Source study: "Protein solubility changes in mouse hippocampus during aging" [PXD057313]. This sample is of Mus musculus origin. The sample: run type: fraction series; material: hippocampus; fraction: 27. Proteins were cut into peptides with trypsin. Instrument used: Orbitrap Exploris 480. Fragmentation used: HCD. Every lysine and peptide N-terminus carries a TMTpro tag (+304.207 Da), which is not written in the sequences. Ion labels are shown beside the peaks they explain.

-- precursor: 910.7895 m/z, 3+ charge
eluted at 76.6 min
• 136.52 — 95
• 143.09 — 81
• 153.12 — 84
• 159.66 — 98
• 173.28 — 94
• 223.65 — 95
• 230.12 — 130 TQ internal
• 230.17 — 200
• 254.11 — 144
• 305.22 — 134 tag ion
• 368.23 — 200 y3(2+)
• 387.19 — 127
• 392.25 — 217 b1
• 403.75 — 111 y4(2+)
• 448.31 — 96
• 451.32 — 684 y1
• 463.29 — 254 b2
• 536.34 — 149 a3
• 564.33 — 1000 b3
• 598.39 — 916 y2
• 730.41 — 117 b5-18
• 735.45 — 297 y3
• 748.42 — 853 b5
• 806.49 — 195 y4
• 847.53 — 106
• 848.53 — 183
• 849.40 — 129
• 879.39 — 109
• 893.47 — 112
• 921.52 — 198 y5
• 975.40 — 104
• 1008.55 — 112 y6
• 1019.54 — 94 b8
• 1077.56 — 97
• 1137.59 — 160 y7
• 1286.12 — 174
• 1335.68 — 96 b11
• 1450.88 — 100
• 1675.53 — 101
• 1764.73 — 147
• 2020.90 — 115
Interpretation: SATPSPSSSTQEEESDAHFK
Estimated probability: 99%
Other possibilities: -
PTMs: only the fixed ones | Calculated mass: 2729.3277 Da | Share of listed intensity explained: 70% | Cleavages seen: 13 of 19 | Protein: TOX high mobility group box family member 2 (Tox2, A2A472) | Residues: 240-259 | Protein's organism: Mus musculus | Neutral mass: 2729.347 Da